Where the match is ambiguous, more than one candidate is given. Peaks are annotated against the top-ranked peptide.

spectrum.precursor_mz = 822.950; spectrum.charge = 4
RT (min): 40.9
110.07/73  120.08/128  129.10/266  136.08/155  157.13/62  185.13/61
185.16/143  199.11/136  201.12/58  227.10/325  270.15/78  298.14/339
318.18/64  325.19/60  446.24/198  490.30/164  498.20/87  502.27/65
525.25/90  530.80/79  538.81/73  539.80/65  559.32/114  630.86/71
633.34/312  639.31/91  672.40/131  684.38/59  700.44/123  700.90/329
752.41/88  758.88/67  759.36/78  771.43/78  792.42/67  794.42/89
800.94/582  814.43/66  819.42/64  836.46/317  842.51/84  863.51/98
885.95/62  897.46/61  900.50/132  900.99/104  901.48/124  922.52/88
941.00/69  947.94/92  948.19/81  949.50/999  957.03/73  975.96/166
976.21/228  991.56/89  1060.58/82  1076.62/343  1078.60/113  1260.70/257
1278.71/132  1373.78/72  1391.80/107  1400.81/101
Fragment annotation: 318.18 (y3 +NGK); 446.24 (y5 +GA); 559.32 (y6 +I); 672.40 (y7 +L); 842.51 (y9 +AV); 1076.62 (y11 +PH); 538.81 (y11^2); 1400.81 (y15); 700.90 (y15^2); 752.41 (y16^2 +C); 800.94 (y17^2 +P); 836.46 (y18^2 +A); 949.50 (y20^2 +PE); 633.34 (y20^3); 901.48 (y27^3); 490.30 (b4); 700.44 (b6 +PI); 863.51 (b7 +Y); 991.56 (b8 +Q); 1078.60 (b9 +S); 539.80 (b9^2); 1278.71 (b11 +LS); 1391.80 (b12 +I); 129.10 (y1-18); 792.42 (y17-17^2); 1060.58 (b9-18); 530.80 (b9-18^2); 1260.70 (b11-18); 630.86 (b11-18^2); 1373.78 (b12-18); 199.11 (int. PE-28); 201.12 (int. SL); 227.10 (int. PE); 298.14 (int. PEA); 325.19 (int. PGGL); 502.27 (int. PIYQ); 525.25 (int. PCPGGL); 110.07 (imm H); 120.08 (imm F); 136.08 (imm Y)
Top hit: KITFPIYQSLSIPEAPCPGGLPHAVLIGANGK (confidence 0.99)
Explained intensity: 76% | Bonds covered: 18 of 31 | Taxon: Akkermansia muciniphila | Measured neutral mass: 3287.771 Da

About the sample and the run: The origin of the sample is Akkermansia muciniphila ATCC BAA-835. Sample conditions: strain: MucT (ATCC BAA-835); material: cells; medium: basal medium; treatment: vehicle control; time: 21 h. The digest was prepared with trypsin. Fragmentation by HCD; spectra measured on Orbitrap Exploris 480.